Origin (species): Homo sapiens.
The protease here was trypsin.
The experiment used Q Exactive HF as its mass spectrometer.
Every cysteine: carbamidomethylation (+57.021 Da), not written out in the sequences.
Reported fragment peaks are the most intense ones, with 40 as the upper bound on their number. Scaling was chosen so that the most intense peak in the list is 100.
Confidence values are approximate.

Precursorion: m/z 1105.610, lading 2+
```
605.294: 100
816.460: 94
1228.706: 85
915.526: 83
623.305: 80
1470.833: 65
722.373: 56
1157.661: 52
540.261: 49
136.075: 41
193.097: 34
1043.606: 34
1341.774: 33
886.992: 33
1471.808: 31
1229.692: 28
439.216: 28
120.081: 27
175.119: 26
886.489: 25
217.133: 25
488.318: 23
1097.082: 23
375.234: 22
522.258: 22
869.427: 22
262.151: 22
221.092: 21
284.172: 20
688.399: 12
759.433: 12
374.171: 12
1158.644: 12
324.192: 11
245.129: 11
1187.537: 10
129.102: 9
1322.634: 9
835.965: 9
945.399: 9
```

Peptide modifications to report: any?
Yes. Mods: cyclisation to pyroglutamate on the N-terminus.

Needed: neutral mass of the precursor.
Using (m/z − 1.00728) × 2, the mass is 2209.205 Da.

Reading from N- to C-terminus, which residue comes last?
That is arginine (R).

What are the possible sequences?
(pyro)-QLVDTTVELANKVGAAEIISR
Estimated confidence: 99%

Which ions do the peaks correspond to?
175.119 -> y1 | 262.151 -> y2 | 375.234 -> y3 | 488.318 -> y4 | 688.399 -> y6 | 759.433 -> y7 | 816.460 -> y8 | 915.526 -> y9 | 1043.606 -> y10 | 1157.661 -> y11 | 1228.706 -> y12 | 1341.774 -> y13 | 1470.833 -> y14 | 835.965 -> y16++ | 886.489 -> y17++ | 324.192 -> b3 | 439.216 -> b4 | 540.261 -> b5 | 869.427 -> b8 | 245.129 -> y2-NH3 | 522.258 -> b5-H2O | 623.305 -> b6-H2O | 722.373 -> b7-H2O | 1097.082 -> p-NH3++ | 886.992 -> y17++ 13C

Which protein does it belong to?
Splicing factor 3B subunit 1 (SF3B1, O75533), residues 832 to 852.